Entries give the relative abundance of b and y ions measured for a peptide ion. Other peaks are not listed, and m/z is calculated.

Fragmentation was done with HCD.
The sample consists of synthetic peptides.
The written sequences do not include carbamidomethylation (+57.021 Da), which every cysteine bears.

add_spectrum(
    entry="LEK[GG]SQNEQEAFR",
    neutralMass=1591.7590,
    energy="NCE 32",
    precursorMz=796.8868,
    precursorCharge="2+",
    moz=np.array([175.119, 243.134, 322.187, 393.224, 485.272, 522.267, 572.304, 650.326, 675.823, 740.345, 779.368, 893.411, 1021.470, 1108.502, 1350.640]),
    height=np.array([10, 6, 8, 20, 26, 12, 3, 19, 17, 6, 24, 35, 30, 100, 15]),
    label=["y1", "b2", "y2", "y3", "b3", "y4", "b4", "y5", "y10++", "y11++", "y6", "y7", "y8", "y9", "y10"]
)

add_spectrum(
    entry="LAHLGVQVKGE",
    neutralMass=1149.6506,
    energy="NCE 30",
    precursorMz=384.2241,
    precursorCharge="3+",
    moz=np.array([148.060, 185.128, 205.082, 246.650, 296.184, 322.187, 333.177, 432.245, 435.271, 483.772, 492.293, 519.291, 560.304, 591.361, 716.394, 719.420, 829.478]),
    height=np.array([6, 4, 7, 4, 3, 87, 100, 68, 14, 6, 97, 7, 18, 38, 5, 4, 8]),
    label=["y1", "b2", "y2", "b5++", "b6++", "b3", "y3", "y4", "b4", "y9++", "b5", "y10++", "y5", "b6", "y7", "b7", "y8"]
)

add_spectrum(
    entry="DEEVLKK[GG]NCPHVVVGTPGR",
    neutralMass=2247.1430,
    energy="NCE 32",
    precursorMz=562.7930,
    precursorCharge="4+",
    moz=np.array([165.100, 175.119, 232.140, 245.077, 329.193, 374.119, 430.241, 461.267, 473.188, 478.756, 487.262, 488.902, 509.793, 586.331, 589.809, 646.830, 685.399, 714.367, 732.849, 767.899, 782.383, 784.468, 831.917, 881.451, 909.962, 1018.579]),
    height=np.array([23, 19, 10, 14, 71, 10, 13, 24, 6, 8, 100, 12, 40, 88, 17, 75, 98, 44, 24, 39, 21, 32, 17, 7, 8, 22]),
    label=["y3++", "y1", "y2", "b2", "y3", "b3", "y4", "y9++", "b4", "b7++", "y5", "b11+++", "y10++", "y6", "y11++", "y12++", "y7", "b6", "b11++", "y13++", "b12++", "y8", "b13++", "b14++", "b15++", "y10"]
)

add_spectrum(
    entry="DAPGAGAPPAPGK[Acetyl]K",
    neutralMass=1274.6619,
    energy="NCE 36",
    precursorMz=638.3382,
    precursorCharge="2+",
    moz=np.array([147.113, 187.071, 317.218, 341.146, 368.721, 374.240, 412.183, 469.204, 471.293, 540.241, 542.330, 545.306, 639.382, 736.435, 807.472, 864.494, 935.531, 992.552]),
    height=np.array([2, 2, 4, 5, 9, 4, 2, 4, 58, 2, 7, 6, 14, 100, 4, 10, 4, 7]),
    label=["y1", "b2", "y2", "b4", "y7++", "y3", "b5", "b6", "y4", "b7", "y5", "y12++", "y6", "y7", "y8", "y9", "y10", "y11"]
)

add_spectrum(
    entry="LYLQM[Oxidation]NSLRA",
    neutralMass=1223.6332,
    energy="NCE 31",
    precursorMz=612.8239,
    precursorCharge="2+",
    moz=np.array([246.156, 277.155, 359.240, 390.239, 418.208, 446.272, 474.750, 556.282, 560.315, 707.350, 835.409, 948.493, 1111.556]),
    height=np.array([18, 100, 14, 13, 16, 17, 33, 14, 44, 72, 97, 93, 16]),
    label=["y2", "b2", "y3", "b3", "y7++", "y4", "y8++", "y9++", "y5", "y6", "y7", "y8", "y9"]
)

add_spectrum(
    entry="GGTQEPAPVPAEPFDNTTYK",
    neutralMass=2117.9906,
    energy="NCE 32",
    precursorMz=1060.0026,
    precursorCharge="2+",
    moz=np.array([147.113, 216.098, 310.176, 344.156, 411.224, 473.199, 512.271, 570.252, 626.314, 641.289, 641.801, 738.342, 739.862, 741.341, 775.380, 823.907, 837.410, 888.410, 985.463, 1005.500, 1114.505, 1134.543, 1185.542, 1282.595, 1381.663, 1478.716, 1549.753, 1646.806]),
    height=np.array([3, 4, 5, 9, 4, 16, 5, 2, 16, 17, 20, 1, 3, 8, 2, 7, 13, 3, 57, 1, 10, 2, 4, 100, 4, 32, 5, 24]),
    label=["y1", "b3", "y2", "b4", "y3", "b5", "y4", "b6", "y5", "b7", "y11++", "b8", "y13++", "y6", "y14++", "y15++", "b9", "y7", "y8", "b11", "y9", "b12", "y10", "y11", "y12", "y13", "y14", "y15"]
)

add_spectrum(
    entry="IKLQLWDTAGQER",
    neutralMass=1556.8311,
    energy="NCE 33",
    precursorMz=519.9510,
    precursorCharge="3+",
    moz=np.array([175.119, 216.614, 242.186, 245.124, 280.643, 304.162, 331.167, 355.270, 391.750, 432.220, 449.263, 483.329, 489.242, 499.787, 560.279, 596.413, 661.326, 722.881, 776.353, 782.492, 897.519, 962.433, 998.567, 1075.517]),
    height=np.array([13, 1, 10, 1, 3, 7, 3, 3, 2, 8, 2, 10, 100, 3, 55, 10, 40, 5, 44, 4, 8, 6, 3, 3]),
    label=["y1", "y3++", "b2", "y4++", "y5++", "y2", "y6++", "b3", "b6++", "y3", "b7++", "b4", "y4", "b8++", "y5", "b5", "y6", "y12++", "y7", "b6", "b7", "y8", "b8", "y9"]
)

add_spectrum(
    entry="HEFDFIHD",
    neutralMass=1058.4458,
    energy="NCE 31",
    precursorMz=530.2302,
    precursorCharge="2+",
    moz=np.array([267.109, 271.104, 384.188, 414.177, 463.711, 529.204, 531.256, 646.283, 676.273, 789.357, 793.352, 922.394]),
    height=np.array([43, 100, 5, 5, 8, 19, 7, 4, 38, 40, 14, 14]),
    label=["b2", "y2", "y3", "b3", "b7++", "b4", "y4", "y5", "b5", "b6", "y6", "y7"]
)